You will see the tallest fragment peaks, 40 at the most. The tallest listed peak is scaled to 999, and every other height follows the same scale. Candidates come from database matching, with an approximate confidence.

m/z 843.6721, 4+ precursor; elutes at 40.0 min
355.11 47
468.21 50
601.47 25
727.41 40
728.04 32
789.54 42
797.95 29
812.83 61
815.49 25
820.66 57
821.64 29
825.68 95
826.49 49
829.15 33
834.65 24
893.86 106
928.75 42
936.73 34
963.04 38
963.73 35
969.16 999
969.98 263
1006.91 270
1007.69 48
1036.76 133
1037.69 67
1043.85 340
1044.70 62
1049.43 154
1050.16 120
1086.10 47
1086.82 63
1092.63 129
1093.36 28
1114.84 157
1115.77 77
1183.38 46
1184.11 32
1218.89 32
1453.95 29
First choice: PEQLPELEAHGVSESEGEERPVAEEEILLR
Est. probability: 90%
Alternative assignments: nothing close
Mods: none | Chemical formula: C144H231N39O54 | Intensity explained: 60% | Backbone bonds with an ion: 12 of 29 | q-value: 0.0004 | Protein match: U3 small nucleolar RNA-associated protein 14 homolog A (UTP14A, Q9BVJ6) | Position in protein: 393-422 | Measured neutral mass: 3370.659 Da | Specificity: one end was not made by the enzyme | Residues whose order the peaks leave open: P5-E6, L7-E8, A9-H10, S13-E14, S15-E16, G17-E18, E19-R30
Marked peaks:
355.11 47 b3
468.21 50 b4
601.47 25 b11++
727.41 40 y12++
728.04 32 ?
789.54 42 ?
797.95 29 ?
812.83 61 y22+++
815.49 25 ?
820.66 57 y14++
821.64 29 ?
825.68 95 ?
826.49 49 ?
829.15 33 ?
834.65 24 ?
893.86 106 y24+++
928.75 42 y16++
936.73 34 ?
963.04 38 ?
963.73 35 ?
969.16 999 y26+++
969.98 263 ?
1006.91 270 y27+++
1007.69 48 ?
1036.76 133 y18++
1037.69 67 ?
1043.85 340 ?
1044.70 62 ?
1049.43 154 y28+++
1050.16 120 ?
1086.10 47 y19++
1086.82 63 ?
1092.63 129 y29+++
1093.36 28 ?
1114.84 157 y20++
1115.77 77 ?
1183.38 46 ?
1184.11 32 ?
1218.89 32 y22++
1453.95 29 y12

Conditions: The sample analysed here came from Homo sapiens. Sample details: strain: HEK293T; material: cells; treatment: bait: MALAT1-targeting guide RNA; method: CARPID proximity labelling, LC-MS/MS. Digest: trypsin. Fragment tolerance: 0.5 m/z.